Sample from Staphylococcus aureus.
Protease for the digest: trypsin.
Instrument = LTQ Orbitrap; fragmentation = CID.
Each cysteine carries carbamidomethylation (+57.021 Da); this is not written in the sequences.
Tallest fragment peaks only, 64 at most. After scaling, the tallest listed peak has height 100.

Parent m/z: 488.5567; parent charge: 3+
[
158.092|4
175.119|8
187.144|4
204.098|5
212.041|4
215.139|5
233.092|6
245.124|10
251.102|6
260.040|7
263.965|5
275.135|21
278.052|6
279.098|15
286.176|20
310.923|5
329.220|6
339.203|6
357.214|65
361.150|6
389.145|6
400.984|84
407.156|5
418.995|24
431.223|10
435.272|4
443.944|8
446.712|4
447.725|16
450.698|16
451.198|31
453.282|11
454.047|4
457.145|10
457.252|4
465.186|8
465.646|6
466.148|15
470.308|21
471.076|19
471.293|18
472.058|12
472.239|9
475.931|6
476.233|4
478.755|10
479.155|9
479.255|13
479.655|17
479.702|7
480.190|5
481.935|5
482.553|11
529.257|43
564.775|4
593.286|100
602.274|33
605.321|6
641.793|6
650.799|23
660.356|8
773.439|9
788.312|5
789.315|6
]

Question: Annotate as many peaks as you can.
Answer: 593.286 [y10 2+]; 529.257 [y8 2+]; 650.799 [y11 2+]; 447.725 [y7 2+]; 279.098 [b2]; 482.553 [precursor-H2O 3+]; 175.119 [y1]; 641.793 [y11-H2O 2+]; 251.102 [a2]; 389.145 [b4-H2O]; 407.156 [b4]; 158.092 [y1-NH3]; 564.775 [y9 2+]

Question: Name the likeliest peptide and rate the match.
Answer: YDGAYPDEIQHR
Match confidence: 99%

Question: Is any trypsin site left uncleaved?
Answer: It has none.

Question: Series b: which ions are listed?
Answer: b2 and b4.